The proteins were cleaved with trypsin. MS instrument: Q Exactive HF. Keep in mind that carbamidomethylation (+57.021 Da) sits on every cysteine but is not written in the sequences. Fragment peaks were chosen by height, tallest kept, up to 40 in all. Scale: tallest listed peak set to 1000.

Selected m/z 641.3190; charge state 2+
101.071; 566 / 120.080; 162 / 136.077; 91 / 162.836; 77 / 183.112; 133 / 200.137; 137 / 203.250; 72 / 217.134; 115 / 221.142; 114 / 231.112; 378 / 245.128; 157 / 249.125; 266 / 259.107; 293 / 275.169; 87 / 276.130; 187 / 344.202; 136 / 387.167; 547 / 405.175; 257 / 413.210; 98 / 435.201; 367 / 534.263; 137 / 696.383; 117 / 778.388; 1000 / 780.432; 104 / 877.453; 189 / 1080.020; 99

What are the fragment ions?
275.17,y(3) +GAK
435.20,y(4) +C
534.26,y(5) +V
778.39,y(7) +PF
877.45,y(8) +V
405.18,b(3) +EFQ
200.14,y(2)-H2O
259.11,b(2)-H2O
387.17,b(3)-H2O
249.13,a(2)
217.13,internal PF-CO
245.13,internal PF
101.07,imm Q
120.08,imm F

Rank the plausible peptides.
EFQVPFVCGAK - 99%

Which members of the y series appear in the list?
y3, y4, y5, y7 and y8.

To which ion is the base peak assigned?
It is y(7) at m/z 778.388: the last 7 residues (PFVCGAK), charge 1+.

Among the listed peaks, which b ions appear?
b3.